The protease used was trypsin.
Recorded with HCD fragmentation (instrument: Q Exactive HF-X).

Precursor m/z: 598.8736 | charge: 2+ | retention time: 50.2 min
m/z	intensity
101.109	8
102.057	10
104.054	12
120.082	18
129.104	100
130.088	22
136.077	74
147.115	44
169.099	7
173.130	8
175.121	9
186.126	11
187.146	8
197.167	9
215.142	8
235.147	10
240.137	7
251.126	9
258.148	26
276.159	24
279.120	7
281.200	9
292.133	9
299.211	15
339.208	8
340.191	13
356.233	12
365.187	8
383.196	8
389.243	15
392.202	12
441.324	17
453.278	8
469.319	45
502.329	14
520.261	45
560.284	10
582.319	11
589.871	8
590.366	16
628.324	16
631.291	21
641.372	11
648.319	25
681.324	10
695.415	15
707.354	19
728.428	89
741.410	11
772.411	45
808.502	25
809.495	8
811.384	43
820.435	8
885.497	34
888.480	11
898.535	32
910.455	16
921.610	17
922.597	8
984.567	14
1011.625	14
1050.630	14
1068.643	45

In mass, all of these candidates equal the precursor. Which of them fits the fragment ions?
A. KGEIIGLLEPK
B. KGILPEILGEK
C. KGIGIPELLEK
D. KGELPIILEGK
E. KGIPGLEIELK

C, KGIGIPELLEK. Ion types: b and y; matched: 5 for A, 8 for B, 15 for C, 5 for D and 12 for E.

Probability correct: 0.99
What each peak is:
a1	101.109
immonium E	102.057
y1-H2O	129.104
y1-NH3	130.088
y1	147.115
b2-NH3	169.099
b2	186.126
y2-H2O	258.148
y2	276.159
b3-H2O	281.200
b3	299.211
b4-NH3	339.208
internal IPE	340.191
b4	356.233
y3	389.243
a5	441.324
internal IPEL	453.278
b5	469.319
y4	502.329
internal PELLE	582.319
precursor-H2O++	589.871
precursor-NH3++	590.366
b7	695.415
y6	728.428
b8	808.502
y8	898.535
y9	1011.625
b10	1050.630
y10	1068.643